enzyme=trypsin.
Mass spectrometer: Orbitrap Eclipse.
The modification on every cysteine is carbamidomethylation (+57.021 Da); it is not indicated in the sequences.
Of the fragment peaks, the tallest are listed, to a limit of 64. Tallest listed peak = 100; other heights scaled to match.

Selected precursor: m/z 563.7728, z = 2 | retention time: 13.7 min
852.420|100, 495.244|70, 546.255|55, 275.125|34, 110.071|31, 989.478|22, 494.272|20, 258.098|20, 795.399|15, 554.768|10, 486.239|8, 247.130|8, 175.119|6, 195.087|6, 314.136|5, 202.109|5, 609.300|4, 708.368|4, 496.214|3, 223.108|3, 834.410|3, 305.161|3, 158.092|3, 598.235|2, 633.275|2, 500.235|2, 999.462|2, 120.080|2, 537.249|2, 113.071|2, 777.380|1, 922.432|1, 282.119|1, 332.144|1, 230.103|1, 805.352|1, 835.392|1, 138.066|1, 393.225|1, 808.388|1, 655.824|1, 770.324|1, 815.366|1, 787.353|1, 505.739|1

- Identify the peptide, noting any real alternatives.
  HHGSVDTAFR - 99%

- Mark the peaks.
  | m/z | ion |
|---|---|
| 110.071 | imm(H) |
| 120.080 | imm(F) |
| 158.092 | y1-NH3 |
| 175.119 | y1 |
| 195.087 | int(HG) |
| 247.130 | a2 |
| 275.125 | b2 |
| 282.119 | int(HGS) |
| 305.161 | y2-NH3 |
| 314.136 | b3-H2O |
| 332.144 | b3 |
| 393.225 | y3 |
| 486.239 | y9-H2O^2 |
| 494.272 | y4 |
| 495.244 | y9^2 |
| 500.235 | b5-H2O |
| 554.768 | precursor-H2O^2 |
| 609.300 | y5 |
| 633.275 | b6 |
| 708.368 | y6 |
| 787.353 | b8-H2O |
| 795.399 | y7 |
| 805.352 | b8 |
| 834.410 | y8-H2O |
| 835.392 | y8-NH3 |
| 852.420 | y8 |
| 989.478 | y9 |